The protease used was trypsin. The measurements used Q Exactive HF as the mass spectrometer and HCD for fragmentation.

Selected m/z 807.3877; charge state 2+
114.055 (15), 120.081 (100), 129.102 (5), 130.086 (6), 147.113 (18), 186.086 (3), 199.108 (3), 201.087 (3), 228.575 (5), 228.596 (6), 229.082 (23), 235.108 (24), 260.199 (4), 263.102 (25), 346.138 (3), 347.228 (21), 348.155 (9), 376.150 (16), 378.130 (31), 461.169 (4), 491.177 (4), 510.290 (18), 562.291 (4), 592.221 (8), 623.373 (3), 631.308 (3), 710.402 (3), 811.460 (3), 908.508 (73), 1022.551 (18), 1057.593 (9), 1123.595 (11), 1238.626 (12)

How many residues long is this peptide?
Residue count: 14.

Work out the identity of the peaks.
| m/z | ion |
|---|---|
| 147.113 | y1 |
| 260.199 | y2 |
| 347.228 | y3 |
| 510.290 | y4 |
| 623.373 | y5 |
| 710.402 | y6 |
| 811.460 | y7 |
| 908.508 | y8 |
| 1022.551 | y9 |
| 1123.595 | y10 |
| 1238.626 | y11 |
| 114.055 | b1 |
| 229.082 | b2 |
| 376.150 | b3 |
| 491.177 | b4 |
| 592.221 | b5 |
| 129.102 | y1-H2O |
| 130.086 | y1-NH3 |
| 201.087 | a2 |
| 348.155 | a3 |
| 199.108 | internal PT |
| 235.108 | internal DF-CO |
| 263.102 | internal DF |
| 378.130 | internal DFD |
| 562.291 | internal PTSLY |
| 120.081 | imm(F) |

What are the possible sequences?
(ac)-ADFDTNPTSLYSIK
Posterior probability: 99%
Not ruled out: -